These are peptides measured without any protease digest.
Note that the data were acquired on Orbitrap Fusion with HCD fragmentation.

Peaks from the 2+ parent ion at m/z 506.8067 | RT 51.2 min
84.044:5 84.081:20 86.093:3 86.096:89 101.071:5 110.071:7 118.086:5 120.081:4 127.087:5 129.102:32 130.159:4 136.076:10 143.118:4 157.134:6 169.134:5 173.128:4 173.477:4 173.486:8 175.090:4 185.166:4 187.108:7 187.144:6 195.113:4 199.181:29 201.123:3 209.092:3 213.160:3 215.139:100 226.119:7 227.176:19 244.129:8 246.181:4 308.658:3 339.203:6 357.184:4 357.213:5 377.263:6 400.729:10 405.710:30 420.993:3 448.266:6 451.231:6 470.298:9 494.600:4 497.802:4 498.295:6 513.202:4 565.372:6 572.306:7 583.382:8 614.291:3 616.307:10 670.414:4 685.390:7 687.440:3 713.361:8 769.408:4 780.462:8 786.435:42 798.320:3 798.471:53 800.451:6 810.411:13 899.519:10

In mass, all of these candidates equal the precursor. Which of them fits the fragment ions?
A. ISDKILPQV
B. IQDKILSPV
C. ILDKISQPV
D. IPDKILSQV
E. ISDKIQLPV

C fits best. Compare the matched b and y ions: 5 for A, 6 for B, 10 for C, 4 for D and 7 for E.

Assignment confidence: very high, 99%
Ions assigned: immonium Q-NH3 84.044; immonium K-NH3 84.081; immonium L/I 86.096; immonium Q 101.071; y_1 118.086; int IS-CO 173.128; a_2 199.181; int IS 201.123; y_2 215.139; int QP 226.119; b_2 227.176; int DK 244.129; int LDK 357.213; b_8^2 448.266; b_4 470.298; prec-H2O^2 497.802; prec-NH3^2 498.295; b_5-H2O 565.372; b_5 583.382; b_6 670.414; y_7-NH3 769.408; b_7-H2O 780.462; y_7 786.435; b_7 798.471; y_8 899.519